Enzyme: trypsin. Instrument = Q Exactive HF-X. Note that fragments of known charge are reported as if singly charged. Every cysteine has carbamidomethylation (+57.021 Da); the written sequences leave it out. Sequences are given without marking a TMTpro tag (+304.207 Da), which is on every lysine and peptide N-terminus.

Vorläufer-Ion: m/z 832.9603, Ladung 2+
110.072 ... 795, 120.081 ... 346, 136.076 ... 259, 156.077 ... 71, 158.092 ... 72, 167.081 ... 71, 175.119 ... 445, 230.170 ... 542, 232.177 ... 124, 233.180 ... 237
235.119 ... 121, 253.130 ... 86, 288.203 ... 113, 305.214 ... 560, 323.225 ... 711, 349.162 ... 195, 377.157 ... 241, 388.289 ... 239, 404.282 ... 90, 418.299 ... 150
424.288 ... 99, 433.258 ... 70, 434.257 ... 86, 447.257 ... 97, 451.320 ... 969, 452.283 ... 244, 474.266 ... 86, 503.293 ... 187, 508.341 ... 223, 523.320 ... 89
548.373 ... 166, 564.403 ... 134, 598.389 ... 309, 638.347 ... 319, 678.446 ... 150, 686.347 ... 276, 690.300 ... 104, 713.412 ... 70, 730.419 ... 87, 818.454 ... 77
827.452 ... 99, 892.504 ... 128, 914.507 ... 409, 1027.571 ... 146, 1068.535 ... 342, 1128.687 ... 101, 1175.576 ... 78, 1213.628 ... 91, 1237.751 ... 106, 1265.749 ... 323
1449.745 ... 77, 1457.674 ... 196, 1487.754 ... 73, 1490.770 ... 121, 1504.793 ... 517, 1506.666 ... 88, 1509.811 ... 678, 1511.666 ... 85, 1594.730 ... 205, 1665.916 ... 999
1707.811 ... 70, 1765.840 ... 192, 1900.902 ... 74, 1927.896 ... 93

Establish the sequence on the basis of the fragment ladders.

Precursor neutral mass is 1663.906 Da (m/z 832.9603, charge state 2+).

From the C-terminus, the y series, with water plus one proton (19.018) as its origin:
y1 451.320: +432.302 = K(+304.21)
y2 598.389: +147.069 = F
y3 713.412: +115.023 = D
y4 827.452: +114.040 = N
y6 1027.571: +200.119 = a gap consistent with L/I + S, or T + V
y8 1213.628: +186.057 = a gap consistent with A + D, or E + G
MH+ - last y ion: 451.29 = F with the terminal +304.21

For the b series, read from the N-terminus and start from a proton (1.007):
b1 452.283: +451.276 = F with the terminal +304.21
b2 523.320: +71.037 = A
b3 638.347: +115.027 = D

What the steps support is FAD{200.119}NDFK; they leave the rest open.

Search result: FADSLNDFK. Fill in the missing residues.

Gap 200.119 -> SL (200.116)
The whole peptide comes to 1663.907 Da, against 1663.906 measured.

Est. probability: 99%
Explained peaks: 451.320 = y1 | 598.389 = y2 | 713.412 = y3 | 827.452 = y4 | 1027.571 = y6 | 1213.628 = y8 | 452.283 = b1 | 523.320 = b2 | 638.347 = b3 | 424.288 = a1 | 120.081 = F immonium | 305.214 = whole tag